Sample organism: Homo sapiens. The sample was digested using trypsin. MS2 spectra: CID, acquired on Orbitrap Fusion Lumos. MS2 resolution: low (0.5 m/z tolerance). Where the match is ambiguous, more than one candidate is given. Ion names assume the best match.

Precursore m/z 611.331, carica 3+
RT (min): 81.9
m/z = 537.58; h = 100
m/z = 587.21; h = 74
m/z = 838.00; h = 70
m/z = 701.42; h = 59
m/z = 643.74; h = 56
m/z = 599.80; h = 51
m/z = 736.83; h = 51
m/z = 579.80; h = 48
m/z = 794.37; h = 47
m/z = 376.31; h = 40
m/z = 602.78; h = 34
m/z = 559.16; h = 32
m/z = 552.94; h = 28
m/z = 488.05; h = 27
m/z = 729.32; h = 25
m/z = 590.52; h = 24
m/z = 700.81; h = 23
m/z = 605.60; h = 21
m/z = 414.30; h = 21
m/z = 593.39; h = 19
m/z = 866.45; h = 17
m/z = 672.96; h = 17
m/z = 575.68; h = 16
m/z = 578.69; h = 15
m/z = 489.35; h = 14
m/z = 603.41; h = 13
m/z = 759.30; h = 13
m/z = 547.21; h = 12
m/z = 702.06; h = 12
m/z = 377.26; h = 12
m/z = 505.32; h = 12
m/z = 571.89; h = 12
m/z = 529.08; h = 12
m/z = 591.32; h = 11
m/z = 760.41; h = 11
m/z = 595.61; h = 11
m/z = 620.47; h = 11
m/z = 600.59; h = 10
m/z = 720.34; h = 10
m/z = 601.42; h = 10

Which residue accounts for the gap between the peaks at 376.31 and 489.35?
Peak-to-peak difference 113.04; matches leucine or isoleucine (L/I), residue mass 113.08.

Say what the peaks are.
{"376.31": "y1", "489.35": "y2", "537.58": "y7^2+", "587.21": "y8^2+", "643.74": "y9^2+", "700.81": "y10^2+", "736.83": "y11^2+", "794.37": "y12^2+", "866.45": "y14^2+", "547.21": "b6", "759.30": "b8", "571.89": "b11^2+", "729.32": "b14^2+", "414.30": "y5^2+ or b5-18", "605.60": "precursor-18^3+", "377.26": "y1 iso1"}

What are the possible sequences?
TGSDADLVVFHNSLK[+229.1629] [0.99]

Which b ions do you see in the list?
b6, b8, b11 and b14.

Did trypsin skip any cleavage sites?
No missed cleavages.